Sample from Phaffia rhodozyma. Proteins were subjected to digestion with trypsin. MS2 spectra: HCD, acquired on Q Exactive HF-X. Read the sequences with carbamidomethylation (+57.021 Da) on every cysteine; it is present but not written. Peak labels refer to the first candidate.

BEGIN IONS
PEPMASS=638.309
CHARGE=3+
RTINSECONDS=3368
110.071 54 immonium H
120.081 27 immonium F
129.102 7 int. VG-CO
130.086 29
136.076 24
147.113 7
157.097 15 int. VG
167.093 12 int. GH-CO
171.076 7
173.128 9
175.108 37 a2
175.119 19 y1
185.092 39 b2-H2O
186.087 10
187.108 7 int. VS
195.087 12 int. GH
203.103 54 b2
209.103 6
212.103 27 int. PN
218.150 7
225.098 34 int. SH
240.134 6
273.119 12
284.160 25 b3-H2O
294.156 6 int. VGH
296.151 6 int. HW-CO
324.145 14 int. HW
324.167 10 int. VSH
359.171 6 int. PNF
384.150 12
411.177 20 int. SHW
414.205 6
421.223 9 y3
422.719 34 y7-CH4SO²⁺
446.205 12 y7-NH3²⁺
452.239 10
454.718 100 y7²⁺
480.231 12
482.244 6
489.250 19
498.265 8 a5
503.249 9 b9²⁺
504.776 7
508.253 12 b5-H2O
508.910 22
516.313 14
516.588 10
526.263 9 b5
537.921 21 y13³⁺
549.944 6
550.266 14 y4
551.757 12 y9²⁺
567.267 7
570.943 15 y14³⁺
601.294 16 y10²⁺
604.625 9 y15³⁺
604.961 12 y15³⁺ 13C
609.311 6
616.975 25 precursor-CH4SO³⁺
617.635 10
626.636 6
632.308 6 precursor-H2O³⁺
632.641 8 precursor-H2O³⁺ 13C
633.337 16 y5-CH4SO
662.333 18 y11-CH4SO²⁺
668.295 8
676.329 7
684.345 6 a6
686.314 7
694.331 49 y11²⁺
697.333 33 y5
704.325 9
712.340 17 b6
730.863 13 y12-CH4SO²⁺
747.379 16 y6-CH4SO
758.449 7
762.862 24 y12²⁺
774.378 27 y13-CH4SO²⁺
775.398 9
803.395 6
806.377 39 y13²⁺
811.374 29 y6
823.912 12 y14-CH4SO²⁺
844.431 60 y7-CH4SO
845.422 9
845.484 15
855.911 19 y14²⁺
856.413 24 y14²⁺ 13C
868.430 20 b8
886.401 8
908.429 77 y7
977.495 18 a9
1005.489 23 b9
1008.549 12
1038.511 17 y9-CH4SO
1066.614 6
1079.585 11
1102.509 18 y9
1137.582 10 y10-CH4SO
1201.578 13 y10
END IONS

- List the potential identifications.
  TTVSHWVGHPNFEM(+15.99)VR
Match confidence: 0.99